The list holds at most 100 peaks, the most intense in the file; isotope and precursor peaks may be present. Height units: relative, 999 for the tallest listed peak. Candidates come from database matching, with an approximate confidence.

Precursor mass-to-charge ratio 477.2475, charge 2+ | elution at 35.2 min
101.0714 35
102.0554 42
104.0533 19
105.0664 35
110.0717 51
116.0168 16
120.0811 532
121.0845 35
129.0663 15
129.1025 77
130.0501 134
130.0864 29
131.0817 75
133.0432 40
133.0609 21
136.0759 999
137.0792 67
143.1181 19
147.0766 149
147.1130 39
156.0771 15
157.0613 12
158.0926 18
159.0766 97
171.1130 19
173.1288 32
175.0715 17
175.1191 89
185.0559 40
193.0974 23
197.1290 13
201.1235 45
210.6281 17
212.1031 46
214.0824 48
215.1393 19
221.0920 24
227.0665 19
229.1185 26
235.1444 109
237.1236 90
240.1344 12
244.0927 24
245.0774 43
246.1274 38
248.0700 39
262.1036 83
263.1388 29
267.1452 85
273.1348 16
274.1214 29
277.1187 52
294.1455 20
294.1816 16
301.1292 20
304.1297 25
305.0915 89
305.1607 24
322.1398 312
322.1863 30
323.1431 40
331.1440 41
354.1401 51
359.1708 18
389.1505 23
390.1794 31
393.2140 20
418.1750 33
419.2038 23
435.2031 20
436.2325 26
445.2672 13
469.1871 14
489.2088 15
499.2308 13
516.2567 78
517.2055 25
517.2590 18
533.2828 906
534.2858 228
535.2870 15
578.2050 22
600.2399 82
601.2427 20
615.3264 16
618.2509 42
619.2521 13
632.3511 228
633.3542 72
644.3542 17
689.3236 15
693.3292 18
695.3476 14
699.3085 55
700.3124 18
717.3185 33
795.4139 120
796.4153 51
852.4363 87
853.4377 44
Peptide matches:
1. TGYVPNFR, very strong
Modifications: none
Formula: C44H64N12O12
Calculated mass: 952.4767 Da
Precursor mass error: +4.0 ppm
Precursor neutral mass: 952.480 Da
Order not shown by the fragments: none
Ions assigned: immonium F at 120.0811 | immonium F isotope at 121.0845 | a2 at 131.0817 | immonium Y at 136.0759 | immonium Y isotope at 137.0792 | y1-NH3 at 158.0926 | b2 at 159.0766 | y1 at 175.1191 | int(GY-CO) at 193.0974 | int(VP) at 197.1290 | int(PN) at 212.1031 | int(GY) at 221.0920 | int(YV-CO) at 235.1444 | int(YV) at 263.1388 | y4++ at 267.1452 | a3 at 294.1455 | b3-H2O at 304.1297 | y2-NH3 at 305.1607 | b3 at 322.1398 | y2 at 322.1863 | b3 isotope at 323.1431 | int(PNF) at 359.1708 | y3-NH3 at 419.2038 | y3 at 436.2325 | y4-NH3 at 516.2567 | y4-NH3 isotope at 517.2590 | y4 at 533.2828 | y4 isotope at 534.2858 | y4 2nd isotope at 535.2870 | y5-NH3 at 615.3264 | y5 at 632.3511 | y5 isotope at 633.3542 | y6 at 795.4139 | y6 isotope at 796.4153 | y7 at 852.4363 | y7 isotope at 853.4377

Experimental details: The sample was sourced from Actinia fragacea. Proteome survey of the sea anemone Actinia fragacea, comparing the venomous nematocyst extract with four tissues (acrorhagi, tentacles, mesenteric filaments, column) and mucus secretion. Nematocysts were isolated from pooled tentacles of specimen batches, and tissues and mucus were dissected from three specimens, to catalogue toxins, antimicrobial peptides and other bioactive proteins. Digestion was done with trypsin. Acquisition: HCD on Q Exactive HF.